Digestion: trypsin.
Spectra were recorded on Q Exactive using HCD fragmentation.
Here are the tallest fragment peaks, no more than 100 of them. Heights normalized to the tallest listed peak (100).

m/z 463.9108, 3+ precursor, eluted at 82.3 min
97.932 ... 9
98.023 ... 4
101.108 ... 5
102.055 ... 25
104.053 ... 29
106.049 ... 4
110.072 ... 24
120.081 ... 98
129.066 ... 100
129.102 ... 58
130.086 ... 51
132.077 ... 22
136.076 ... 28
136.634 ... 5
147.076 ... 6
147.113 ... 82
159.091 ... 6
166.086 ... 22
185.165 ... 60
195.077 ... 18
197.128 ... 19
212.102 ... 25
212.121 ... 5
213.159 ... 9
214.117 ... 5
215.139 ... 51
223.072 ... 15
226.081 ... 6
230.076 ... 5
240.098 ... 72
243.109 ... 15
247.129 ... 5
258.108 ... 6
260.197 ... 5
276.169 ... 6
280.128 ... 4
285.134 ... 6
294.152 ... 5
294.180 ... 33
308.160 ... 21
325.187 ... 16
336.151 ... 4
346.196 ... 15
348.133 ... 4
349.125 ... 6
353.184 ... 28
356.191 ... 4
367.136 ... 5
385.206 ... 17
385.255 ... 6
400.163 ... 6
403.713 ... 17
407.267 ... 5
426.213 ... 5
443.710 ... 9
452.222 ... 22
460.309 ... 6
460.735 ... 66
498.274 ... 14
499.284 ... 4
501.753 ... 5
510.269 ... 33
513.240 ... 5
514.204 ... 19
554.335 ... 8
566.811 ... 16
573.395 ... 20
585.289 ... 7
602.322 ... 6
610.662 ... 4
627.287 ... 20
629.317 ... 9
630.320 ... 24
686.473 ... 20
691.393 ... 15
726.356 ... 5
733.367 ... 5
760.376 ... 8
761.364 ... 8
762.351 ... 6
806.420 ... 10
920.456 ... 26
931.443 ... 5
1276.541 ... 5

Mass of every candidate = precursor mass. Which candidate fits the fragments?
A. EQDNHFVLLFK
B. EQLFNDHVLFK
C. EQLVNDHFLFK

EQLVNDHFLFK, labeled C.

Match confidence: very high
Marked peaks: {"y1": 147.113, "y2": 294.180, "y3": 407.267, "y4": 554.335, "y5": 691.393, "y5++": 346.196, "y6": 806.420, "y6++": 403.713, "y7": 920.456, "y7++": 460.735, "y8++": 510.269, "y9++": 566.811, "b2": 258.108, "y1-H2O": 129.102, "y1-NH3": 130.086, "y2-H2O": 276.169, "y7-NH3++": 452.222, "y8-NH3++": 501.753, "b2-H2O": 240.098, "b3-H2O": 353.184, "a1": 102.055, "int(LV-CO)": 185.165, "int(LV)": 213.159, "int(VN)": 214.117, "int(ND)": 230.076, "int(HF)": 285.134, "int(NDH)": 367.136, "int(DHF)": 400.163, "int(NDHF)": 514.204, "Imm-K": 101.108, "Imm-H": 110.072, "Imm-F": 120.081}